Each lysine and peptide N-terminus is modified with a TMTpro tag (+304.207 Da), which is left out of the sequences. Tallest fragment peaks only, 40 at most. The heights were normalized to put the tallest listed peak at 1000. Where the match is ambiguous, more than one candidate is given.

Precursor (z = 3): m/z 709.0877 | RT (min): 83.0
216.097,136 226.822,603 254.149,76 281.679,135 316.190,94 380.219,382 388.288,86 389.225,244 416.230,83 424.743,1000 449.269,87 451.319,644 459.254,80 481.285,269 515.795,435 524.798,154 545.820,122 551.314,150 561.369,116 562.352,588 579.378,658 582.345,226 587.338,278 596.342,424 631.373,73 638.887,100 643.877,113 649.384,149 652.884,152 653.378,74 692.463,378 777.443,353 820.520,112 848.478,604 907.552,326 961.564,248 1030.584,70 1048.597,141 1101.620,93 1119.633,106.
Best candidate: SGISQALSAVSQLQK (prob. 0.99)
Precursor mass error: +0.6 ppm
Backbone bonds with an ion: 13 of 14
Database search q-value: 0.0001
Protein: DNA alkylation repair protein (Bd1631, Q6MMJ7)
Residues: 5-19
Protein's organism: Bdellovibrio bacteriovorus
Precursor neutral mass: 2124.241 Da
Annotated peaks:
451.319	y1
579.378	y2
692.463	y3
820.520	y4
907.552	y5
449.269	b2
562.352	b3
649.384	b4
777.443	b5
848.478	b6
961.564	b7
1048.597	b8
1119.633	b9
561.369	y2-H2O
281.679	y2-NH3^2
631.373	b4-H2O
1030.584	b8-H2O
1101.620	b9-H2O
216.097	int SQ

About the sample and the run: Biological source: Bdellovibrio bacteriovorus HD100. The enzyme used for digestion was trypsin. Tandem mass spectra were obtained on Orbitrap Fusion Lumos.